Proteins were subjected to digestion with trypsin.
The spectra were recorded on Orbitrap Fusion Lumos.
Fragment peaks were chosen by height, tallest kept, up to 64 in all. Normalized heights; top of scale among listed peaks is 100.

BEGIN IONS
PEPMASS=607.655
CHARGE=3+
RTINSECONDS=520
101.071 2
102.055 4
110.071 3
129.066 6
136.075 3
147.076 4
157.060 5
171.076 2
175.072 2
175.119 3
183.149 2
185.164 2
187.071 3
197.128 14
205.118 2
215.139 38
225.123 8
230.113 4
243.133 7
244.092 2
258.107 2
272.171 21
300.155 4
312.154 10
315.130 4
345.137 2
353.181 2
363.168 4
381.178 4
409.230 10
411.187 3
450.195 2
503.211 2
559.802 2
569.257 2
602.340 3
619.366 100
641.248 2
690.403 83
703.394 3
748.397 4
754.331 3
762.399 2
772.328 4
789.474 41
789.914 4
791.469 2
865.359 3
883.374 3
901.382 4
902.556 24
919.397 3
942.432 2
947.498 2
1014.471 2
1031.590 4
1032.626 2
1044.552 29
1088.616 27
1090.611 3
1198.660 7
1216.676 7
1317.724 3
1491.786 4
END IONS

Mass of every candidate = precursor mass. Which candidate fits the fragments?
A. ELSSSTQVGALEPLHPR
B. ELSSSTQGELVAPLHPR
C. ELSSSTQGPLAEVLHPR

Choice B, ELSSSTQGELVAPLHPR. b and y ions matched to peaks: 12 for A, 16 for B and 11 for C.

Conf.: very strong, 99%
Fragment matches:
immonium Q: 101.07
a1: 102.06
immonium H: 110.07
int. SS-CO: 147.08
int. SS-H2O: 157.06
int. SS: 175.07
y1: 175.12
int. GE: 187.07
y3 2+: 205.12
a2: 215.14
b2-H2O: 225.12
int. TQ: 230.11
b2: 243.13
y2: 272.17
int. GEL: 300.16
b3-H2O: 312.15
int. QGE: 315.13
y3: 409.23
y5-NH3: 602.34
y5: 619.37
y6: 690.40
y7: 789.47
y15 2+: 789.91
b9-H2O: 901.38
y8: 902.56
b9: 919.40
b10-H2O: 1014.47
y9: 1031.59
y10: 1088.62
y11-H2O: 1198.66
y11: 1216.68
y12: 1317.72
y14: 1491.79